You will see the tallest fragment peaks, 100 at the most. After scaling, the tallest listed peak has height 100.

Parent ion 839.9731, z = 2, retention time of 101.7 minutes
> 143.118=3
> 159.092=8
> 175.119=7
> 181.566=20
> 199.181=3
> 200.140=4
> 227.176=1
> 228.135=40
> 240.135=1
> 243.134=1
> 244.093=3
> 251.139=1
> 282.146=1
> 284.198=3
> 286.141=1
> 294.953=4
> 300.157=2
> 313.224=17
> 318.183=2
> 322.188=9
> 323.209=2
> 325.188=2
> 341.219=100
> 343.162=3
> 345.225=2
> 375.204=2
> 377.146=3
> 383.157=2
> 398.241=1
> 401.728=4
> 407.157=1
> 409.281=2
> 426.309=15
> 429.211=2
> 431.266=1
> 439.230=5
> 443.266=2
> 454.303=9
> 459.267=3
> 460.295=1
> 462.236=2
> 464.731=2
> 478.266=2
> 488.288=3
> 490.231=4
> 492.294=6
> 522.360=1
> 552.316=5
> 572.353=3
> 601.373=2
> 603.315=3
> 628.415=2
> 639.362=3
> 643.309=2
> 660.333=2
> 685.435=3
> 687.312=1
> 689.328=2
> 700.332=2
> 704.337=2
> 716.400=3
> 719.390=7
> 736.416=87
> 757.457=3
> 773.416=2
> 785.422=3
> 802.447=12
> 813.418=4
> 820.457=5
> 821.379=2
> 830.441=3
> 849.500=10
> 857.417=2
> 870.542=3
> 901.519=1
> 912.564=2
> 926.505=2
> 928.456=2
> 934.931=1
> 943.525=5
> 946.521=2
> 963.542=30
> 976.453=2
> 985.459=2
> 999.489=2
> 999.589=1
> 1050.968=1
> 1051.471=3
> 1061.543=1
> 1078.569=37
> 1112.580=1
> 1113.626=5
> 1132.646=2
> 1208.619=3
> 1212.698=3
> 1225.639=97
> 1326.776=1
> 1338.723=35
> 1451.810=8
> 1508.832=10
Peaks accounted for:
y1	175.119
y2	322.188
y4	492.294
y5	639.362
y6	736.416
y7	849.500
y8	963.542
y9	1078.569
y10	1225.639
y11	1338.723
y12	1451.810
y13	1508.832
b2	228.135
b3	341.219
b4	454.303
b5	601.373
b6	716.400
b7	830.441
b8	943.525
y6-NH3	719.390
y8-NH3	946.521
y9-NH3	1061.543
y10-NH3	1208.619
b3-H2O	323.209
b7-NH3	813.418
b8-NH3	926.505
a1	143.118
a2	200.140
a3	313.224
a4	426.309
a7	802.447
int LI-CO	199.181
int LI	227.176
int GLI	284.198
int FGI	318.183
int NIP	325.188
int DNI	343.162
int FDN	377.146
int GLIF	431.266
int IFDN	490.231
Candidate: K(+42.01)GLIFDNIPFGIFR [almost certain, 99%]
Theoretical neutral mass: 1677.9243 Da; Mass error: +4.4 ppm; Matched intensity: 79%; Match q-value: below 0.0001; Source protein: CDP-diacylglycerol--serine O-phosphatidyltransferase (CHO1, P08456); Position in protein: 232-245; Order not fixed by the main ion series: G11-I12

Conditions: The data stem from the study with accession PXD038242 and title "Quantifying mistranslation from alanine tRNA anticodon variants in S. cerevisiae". organism=Saccharomyces cerevisiae. Conditions of this sample: material: cells; medium: medium lacking leucine and uracil. Protease for the digest: trypsin. Instrument: Orbitrap Eclipse; fragmentation: HCD.